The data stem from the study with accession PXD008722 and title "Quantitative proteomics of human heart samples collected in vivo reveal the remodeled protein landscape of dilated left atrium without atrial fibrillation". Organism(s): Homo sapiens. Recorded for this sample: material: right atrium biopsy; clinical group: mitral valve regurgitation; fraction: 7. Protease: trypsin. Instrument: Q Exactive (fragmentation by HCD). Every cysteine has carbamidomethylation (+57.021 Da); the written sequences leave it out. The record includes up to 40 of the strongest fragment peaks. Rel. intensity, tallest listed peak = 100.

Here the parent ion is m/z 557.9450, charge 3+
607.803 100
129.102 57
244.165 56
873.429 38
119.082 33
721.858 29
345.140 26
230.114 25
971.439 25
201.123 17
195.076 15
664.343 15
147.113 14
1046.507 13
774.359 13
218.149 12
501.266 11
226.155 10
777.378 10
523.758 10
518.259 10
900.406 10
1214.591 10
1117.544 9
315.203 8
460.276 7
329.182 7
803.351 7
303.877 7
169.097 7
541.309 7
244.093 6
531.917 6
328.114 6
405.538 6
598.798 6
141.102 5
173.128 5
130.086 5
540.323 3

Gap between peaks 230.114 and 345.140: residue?
Gap of 115.026 observed, consistent with residue mass 115.027 for aspartate (D).

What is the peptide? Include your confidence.
#1 TQDLPAGSKDDSAAAPK (0.99)

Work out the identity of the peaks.
y1 +K 147.113 | y2 +P 244.165 | y3 +A 315.203 | y8 774.359 | y11 +GSK 1046.507 | y11++ 523.758 | y12 +A 1117.544 | y13 +P 1214.591 | y13++ 607.803 | y14++ +L 664.343 | y15++ +D 721.858 | b2 +TQ 230.114 | b3 +D 345.140 | y1-H2O 129.102 | y1-NH3 130.086 | y2-H2O 226.155 | y13-H2O++ 598.798 | y16-NH3++ 777.378 | b3-NH3 328.114 | int(PA-CO) 141.102 | int(PA) 169.097 | int(QD) 244.093

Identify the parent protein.
Rho GTPase-activating protein 23 (ARHGAP23, Q9P227), residues 868 to 884.

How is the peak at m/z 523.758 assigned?
m/z 523.758 is labelled y11++, which refers to the last 11 residues (GSKDDSAAAPK), charge 2+.